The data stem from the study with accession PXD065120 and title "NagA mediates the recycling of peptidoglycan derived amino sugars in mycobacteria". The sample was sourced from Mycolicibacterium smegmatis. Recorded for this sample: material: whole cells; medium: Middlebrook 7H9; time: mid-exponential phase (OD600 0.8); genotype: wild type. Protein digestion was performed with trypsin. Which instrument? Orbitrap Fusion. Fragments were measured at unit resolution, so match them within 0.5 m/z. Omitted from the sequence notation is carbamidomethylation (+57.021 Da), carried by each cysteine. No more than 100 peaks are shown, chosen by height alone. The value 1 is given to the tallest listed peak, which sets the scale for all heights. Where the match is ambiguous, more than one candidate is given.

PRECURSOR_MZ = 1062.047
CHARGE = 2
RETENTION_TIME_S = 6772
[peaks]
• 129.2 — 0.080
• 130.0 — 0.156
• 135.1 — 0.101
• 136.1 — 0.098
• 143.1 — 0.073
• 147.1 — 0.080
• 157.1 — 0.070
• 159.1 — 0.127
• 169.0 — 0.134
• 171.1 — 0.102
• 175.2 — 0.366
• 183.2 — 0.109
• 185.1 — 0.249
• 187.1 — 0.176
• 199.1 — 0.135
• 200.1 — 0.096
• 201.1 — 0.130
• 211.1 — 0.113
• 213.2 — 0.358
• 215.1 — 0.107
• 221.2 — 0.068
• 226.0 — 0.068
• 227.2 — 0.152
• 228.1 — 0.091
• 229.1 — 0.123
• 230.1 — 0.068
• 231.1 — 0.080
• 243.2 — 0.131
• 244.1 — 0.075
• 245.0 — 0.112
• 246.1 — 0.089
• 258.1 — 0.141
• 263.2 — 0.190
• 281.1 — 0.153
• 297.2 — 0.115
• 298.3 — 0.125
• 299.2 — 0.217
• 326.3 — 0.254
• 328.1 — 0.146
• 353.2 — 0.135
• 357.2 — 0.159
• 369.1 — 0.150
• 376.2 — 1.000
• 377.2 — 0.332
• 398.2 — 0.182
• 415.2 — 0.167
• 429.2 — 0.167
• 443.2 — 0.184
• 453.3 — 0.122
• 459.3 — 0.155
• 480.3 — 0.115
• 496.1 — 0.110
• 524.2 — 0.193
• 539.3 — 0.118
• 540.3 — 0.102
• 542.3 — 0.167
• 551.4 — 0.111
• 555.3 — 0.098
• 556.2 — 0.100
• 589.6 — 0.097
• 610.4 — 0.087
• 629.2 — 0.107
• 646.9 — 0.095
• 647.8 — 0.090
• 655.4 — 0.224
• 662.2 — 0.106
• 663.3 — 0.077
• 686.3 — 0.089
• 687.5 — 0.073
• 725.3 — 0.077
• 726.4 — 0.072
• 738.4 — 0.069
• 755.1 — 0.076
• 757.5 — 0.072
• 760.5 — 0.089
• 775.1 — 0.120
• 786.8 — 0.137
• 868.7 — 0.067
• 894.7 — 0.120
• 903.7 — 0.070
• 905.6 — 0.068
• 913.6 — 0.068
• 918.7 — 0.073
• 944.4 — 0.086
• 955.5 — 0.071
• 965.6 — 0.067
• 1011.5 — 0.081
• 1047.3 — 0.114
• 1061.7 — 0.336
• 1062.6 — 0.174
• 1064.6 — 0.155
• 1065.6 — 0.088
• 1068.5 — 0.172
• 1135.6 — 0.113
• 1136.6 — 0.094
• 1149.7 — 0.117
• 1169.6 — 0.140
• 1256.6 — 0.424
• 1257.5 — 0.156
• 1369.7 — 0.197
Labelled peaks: y1-H2O = 157.1; y1 = 175.2; a2 = 185.1; b2 = 213.2; a3 = 298.3; b3 = 326.3; y3 = 453.3; y4 = 524.2; b5 = 540.3; b6 = 655.4; y9 = 1011.5; y10 = 1068.5; b12 or y11 = 1169.6; y12 = 1256.6; y12 M+1 = 1257.5; y13 = 1369.7
Proposed sequence: VLLVDDVISTGGSTEIAYDR (confidence 99%)
Elemental formula: C92H151N23O34
Bond coverage: 11 of 19
Neutral mass: 2122.079 Da